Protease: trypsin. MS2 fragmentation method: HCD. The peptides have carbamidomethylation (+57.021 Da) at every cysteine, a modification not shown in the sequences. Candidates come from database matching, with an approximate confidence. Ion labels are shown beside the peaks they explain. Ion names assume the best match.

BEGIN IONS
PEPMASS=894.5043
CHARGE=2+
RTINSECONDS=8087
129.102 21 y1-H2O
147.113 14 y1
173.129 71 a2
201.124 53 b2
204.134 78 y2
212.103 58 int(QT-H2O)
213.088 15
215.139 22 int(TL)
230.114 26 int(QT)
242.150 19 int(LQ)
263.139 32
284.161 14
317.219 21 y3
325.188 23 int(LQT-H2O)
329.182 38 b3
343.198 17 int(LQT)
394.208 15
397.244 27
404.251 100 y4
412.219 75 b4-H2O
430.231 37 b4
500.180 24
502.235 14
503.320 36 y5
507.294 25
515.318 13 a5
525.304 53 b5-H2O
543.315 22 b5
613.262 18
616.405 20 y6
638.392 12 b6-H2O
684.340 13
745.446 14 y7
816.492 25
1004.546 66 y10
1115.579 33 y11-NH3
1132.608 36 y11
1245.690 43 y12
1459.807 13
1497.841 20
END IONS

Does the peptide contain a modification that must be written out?
No, there is none to report.

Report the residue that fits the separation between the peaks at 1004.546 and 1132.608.
The separation is 128.062, consistent with glutamine (Q) at residue mass 128.059.

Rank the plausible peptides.
- SLQTLLQGMAELVSIGK 0.99

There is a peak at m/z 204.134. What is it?
Ion y2 is the peak at m/z 204.134: the last 2 residues (GK), charge 1+.

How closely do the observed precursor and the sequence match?
The calculated m/z comes out at 894.5004, for an error of +4.3 ppm.

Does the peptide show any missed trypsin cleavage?
No missed sites.

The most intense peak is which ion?
Ion: y4. m/z: 404.251. Corresponds to the last 4 residues (SIGK), charge 1+.